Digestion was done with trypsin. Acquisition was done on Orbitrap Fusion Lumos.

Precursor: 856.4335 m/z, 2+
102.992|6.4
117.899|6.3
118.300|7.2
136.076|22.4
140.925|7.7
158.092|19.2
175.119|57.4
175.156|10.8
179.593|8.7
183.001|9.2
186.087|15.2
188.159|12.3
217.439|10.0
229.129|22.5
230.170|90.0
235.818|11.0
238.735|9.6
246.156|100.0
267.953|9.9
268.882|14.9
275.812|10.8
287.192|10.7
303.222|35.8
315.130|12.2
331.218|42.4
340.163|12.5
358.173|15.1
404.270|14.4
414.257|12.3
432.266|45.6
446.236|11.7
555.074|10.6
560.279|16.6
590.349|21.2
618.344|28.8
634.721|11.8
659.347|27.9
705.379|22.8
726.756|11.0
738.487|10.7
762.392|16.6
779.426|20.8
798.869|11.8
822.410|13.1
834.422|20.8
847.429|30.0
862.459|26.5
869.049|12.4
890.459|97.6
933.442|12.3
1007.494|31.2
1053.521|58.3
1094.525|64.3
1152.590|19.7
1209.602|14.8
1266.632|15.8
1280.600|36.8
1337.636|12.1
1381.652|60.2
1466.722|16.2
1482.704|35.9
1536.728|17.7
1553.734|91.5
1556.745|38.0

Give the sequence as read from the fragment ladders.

Neutral mass 1710.852 Da (precursor m/z 856.4335, 2+).

y series read C-terminus first; origin at water plus a proton (19.018):
y1 175.119: +156.101 = R
y2 246.156: +71.037 = A
y4 446.236: +200.080 = a gap that may be A + E, or C + P (this step gives no order)
y? 560.279: +114.043 = perhaps N, or G + G
y? 659.347: +99.068 = V
y? 822.410: +163.063 = Y
y? 1007.494: +185.084 = a gap that may be A + N, or G + Q (this step gives no order)
y? 1094.525: +87.031 = S
y? 1280.600: +186.075 = W
y? 1381.652: +101.052 = T
Delta (MH+ - last y): 330.21 = T with the terminal +229.16

Reading the b ions from the N-terminus, with a proton (1.007) as the start:
b1 331.218: +330.211 = T with the terminal +229.16
b2 432.266: +101.048 = T
b3 618.344: +186.078 = W
b4 705.379: +87.035 = S
b5 762.392: +57.013 = G
b6 890.459: +128.067 = Q
b7 1053.521: +163.062 = Y
b8 1152.590: +99.069 = V
b9 1209.602: +57.012 = G
b10 1266.632: +57.030 = G
b12 1466.722: +200.090 = a gap that may be A + E (this step gives no order)
End of the b ladder to MH+ - H2O: 227.13 = a gap that may be A + R, or L/I + N, or Q + V (this step gives no order)

Putting the steps together: [+229.1629]-TTWSGQYVGG<gap 200.090>AR. This is not a full sequence.

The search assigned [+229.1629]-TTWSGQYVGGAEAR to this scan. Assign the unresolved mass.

200.090: AE, 200.080 by calculation
Peptide mass: 1710.853 Da (calculated).

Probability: 99%
Ions assigned: {"y2": 246.156, "b6": 890.459, "cleaved tag": 230.170, "y11": 1094.525, "y13": 1381.652, "b7": 1053.521, "y1": 175.119, "b2": 432.266, "b1": 331.218, "y12": 1280.600, "a1": 303.222, "y10": 1007.494, "precursor-H2O++": 847.429, "b3": 618.344, "y7": 659.347, "a6": 862.459, "b4": 705.379, "y2-NH3": 229.129, "imm. Y": 136.076, "a3": 590.349, "b8": 1152.590, "y1-NH3": 158.092, "y6": 560.279, "b5": 762.392, "b12": 1466.722, "b10": 1266.632, "internal GQ": 186.087, "y3-NH3": 358.173, "b9": 1209.602, "a2": 404.270, "y8": 822.410, "y9-NH3": 933.442, "b2-H2O": 414.257, "internal GGAE": 315.130, "y4": 446.236}